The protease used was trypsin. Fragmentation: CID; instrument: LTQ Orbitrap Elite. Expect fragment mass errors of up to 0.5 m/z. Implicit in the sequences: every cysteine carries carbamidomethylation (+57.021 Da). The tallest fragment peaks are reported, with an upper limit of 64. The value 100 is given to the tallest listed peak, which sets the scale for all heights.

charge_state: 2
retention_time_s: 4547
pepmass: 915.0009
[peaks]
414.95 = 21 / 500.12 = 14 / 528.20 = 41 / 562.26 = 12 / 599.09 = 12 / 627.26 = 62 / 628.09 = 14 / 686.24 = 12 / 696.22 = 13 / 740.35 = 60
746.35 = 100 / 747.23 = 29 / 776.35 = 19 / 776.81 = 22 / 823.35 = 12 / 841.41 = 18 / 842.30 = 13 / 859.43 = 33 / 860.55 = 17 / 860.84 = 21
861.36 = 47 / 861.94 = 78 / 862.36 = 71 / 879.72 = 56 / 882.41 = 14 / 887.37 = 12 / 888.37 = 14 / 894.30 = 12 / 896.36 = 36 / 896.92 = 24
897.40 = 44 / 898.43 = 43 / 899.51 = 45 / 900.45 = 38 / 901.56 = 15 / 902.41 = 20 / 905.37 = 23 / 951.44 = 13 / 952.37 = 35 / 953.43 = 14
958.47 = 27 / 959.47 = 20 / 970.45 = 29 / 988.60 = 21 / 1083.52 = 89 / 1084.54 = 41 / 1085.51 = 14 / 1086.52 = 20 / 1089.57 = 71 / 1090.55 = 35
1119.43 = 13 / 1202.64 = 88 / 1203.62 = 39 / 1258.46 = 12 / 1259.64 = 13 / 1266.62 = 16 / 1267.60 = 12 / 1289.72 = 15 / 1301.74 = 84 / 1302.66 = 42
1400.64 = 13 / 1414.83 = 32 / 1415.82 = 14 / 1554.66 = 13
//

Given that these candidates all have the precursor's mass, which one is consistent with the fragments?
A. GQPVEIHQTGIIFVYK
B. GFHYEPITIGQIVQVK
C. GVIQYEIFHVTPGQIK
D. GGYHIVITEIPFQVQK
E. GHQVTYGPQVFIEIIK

Candidate D: GGYHIVITEIPFQVQK. b and y ions with a match: 1 for A, 1 for B, 2 for C, 17 for D and 4 for E.

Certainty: 0.99
Interpreted peaks: y6 at 746.35 | b10 at 1083.52 | y10 at 1202.64 | y11 at 1301.74 | y9 at 1089.57 | b6 at 627.26 | b7 at 740.35 | y11 isotope at 1302.66 | b5 at 528.20 | b10 isotope at 1084.54 | y10 isotope at 1203.62 | y9 isotope at 1090.55 | y7 at 859.43 | y12 at 1414.83 | y6 isotope at 747.23 | b9 at 970.45 | y8 at 988.60 | y13^2 at 776.35 | b8 at 841.41 | y7 isotope at 860.55 | y12 isotope at 1415.82 | b6 isotope at 628.09 | a5 at 500.12 | b14 at 1554.66 | b8-H2O at 823.35